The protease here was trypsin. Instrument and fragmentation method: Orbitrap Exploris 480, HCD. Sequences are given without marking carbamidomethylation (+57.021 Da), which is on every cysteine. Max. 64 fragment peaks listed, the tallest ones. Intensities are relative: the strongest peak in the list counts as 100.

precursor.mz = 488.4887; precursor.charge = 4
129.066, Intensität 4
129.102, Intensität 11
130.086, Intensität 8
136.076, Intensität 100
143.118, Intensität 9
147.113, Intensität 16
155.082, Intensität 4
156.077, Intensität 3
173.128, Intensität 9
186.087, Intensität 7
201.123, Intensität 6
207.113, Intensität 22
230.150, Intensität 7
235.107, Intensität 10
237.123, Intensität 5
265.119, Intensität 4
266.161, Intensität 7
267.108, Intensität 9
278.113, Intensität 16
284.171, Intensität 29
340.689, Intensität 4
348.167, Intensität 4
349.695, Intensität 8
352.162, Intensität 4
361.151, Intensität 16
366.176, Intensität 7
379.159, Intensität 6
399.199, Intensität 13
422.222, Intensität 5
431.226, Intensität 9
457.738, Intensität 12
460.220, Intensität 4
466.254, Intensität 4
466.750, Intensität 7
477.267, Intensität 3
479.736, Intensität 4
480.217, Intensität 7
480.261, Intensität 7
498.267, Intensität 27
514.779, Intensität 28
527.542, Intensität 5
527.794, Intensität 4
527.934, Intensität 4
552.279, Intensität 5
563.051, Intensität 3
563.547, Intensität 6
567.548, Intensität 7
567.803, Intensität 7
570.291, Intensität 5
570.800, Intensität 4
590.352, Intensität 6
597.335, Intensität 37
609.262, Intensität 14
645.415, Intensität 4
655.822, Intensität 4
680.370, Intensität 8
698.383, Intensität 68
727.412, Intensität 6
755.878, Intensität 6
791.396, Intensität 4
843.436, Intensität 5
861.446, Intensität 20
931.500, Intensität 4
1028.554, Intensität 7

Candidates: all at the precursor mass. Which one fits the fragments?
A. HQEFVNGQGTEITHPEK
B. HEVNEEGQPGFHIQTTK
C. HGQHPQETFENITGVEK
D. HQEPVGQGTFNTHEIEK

The answer is B, HEVNEEGQPGFHIQTTK.

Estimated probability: 0.99
Ions assigned: 129.102 = y1-H2O; 130.086 = y1-NH3; 147.113 = y1; 230.150 = y2-H2O; 267.108 = b2; 348.167 = b3-H2O; 366.176 = b3; 457.738 = y8-NH3++; 466.254 = y8++; 477.267 = y4; 480.217 = b4; 514.779 = y9++; 570.291 = y10-NH3++; 590.352 = y5; 609.262 = b5; 727.412 = y6; 931.500 = y8; 1028.554 = y9